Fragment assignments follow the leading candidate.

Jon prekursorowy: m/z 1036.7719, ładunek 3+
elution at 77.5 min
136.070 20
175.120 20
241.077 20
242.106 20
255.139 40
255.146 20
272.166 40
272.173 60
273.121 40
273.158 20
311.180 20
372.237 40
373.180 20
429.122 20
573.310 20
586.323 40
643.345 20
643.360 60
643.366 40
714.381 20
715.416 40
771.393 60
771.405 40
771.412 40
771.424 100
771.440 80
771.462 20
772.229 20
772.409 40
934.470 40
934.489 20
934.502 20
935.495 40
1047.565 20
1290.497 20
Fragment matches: y1 at 175.120, y2 at 272.173, y6 at 586.323, y7 at 643.345, y8 at 714.381, y9 at 771.412, y10 at 934.470, y11 at 1047.565, y2-NH3 at 255.146, internal-AGGS at 273.121
Peptide matches:
1. FGLADVDS[Phospho]EDEEEDEDGELYGAGGSAVPR [0.90]
Elemental formula: C126H187N32O58P | Monoisotopic mass: 3107.2405 Da | Explained intensity: 27% | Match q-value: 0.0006 | Protein match: Uncharacterized protein (CHLRE_06g278900v5, A0A2K3DPJ7) | Taxon: Chlamydomonas reinhardtii | Order taken from the database: F1-E18, G24-V27

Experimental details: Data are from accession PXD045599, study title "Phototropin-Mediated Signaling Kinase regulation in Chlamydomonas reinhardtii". Source organism: Chlamydomonas reinhardtii. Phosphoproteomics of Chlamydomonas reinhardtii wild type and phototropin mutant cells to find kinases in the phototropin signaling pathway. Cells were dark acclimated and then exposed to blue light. The peptides result from digestion with trypsin. The measurements were made on TripleTOF 5600.